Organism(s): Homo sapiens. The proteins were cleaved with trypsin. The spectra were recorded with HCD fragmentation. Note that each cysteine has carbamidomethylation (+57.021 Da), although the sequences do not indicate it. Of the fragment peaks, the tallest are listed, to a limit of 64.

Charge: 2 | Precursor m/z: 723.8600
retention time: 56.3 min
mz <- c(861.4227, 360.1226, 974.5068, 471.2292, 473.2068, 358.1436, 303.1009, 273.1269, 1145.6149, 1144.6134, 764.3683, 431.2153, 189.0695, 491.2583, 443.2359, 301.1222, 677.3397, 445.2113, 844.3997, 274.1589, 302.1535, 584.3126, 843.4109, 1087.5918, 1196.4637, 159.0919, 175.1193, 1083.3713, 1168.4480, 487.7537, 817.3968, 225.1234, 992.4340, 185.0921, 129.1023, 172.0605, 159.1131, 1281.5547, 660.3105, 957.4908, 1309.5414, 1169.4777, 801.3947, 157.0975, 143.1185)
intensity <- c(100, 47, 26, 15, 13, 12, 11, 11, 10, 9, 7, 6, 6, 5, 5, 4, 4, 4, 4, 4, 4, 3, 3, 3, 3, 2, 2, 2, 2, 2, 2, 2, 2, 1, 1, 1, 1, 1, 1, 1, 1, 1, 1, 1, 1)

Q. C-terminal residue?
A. R, that is, arginine.

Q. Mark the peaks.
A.
175.1193,y1 +R
491.2583,y5
677.3397,y6 +W
764.3683,y7 +S
861.4227,y8 +P
431.2153,y8^2
974.5068,y9 +I
487.7537,y9^2
1087.5918,y10 +I
1144.6134,y11 +G
172.0605,b1 +(+42.01)-E
303.1009,b2 +M
360.1226,b3 +G
473.2068,b4 +I
660.3105,y6-NH3
843.4109,y8-H2O
844.3997,y8-NH3
445.2113,a4
157.0975,int PS-CO
185.0921,int PS
189.0695,int MG
302.1535,int MGI
159.0919,imm W
1145.6149,y11 iso1

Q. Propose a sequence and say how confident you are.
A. (+42.01)-EMGIIPSWGGTTR
Conf.: 99%

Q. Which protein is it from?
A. Ethylmalonyl-CoA decarboxylase (ECHDC1, Q9NTX5), residues 186 to 198.

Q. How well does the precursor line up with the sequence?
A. The error is +5.6 ppm, given a calculated m/z of 723.8559.

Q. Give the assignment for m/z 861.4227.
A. The identity of the m/z 861.4227 peak is y8: the last 8 residues (PSWGGTTR), charge 1+.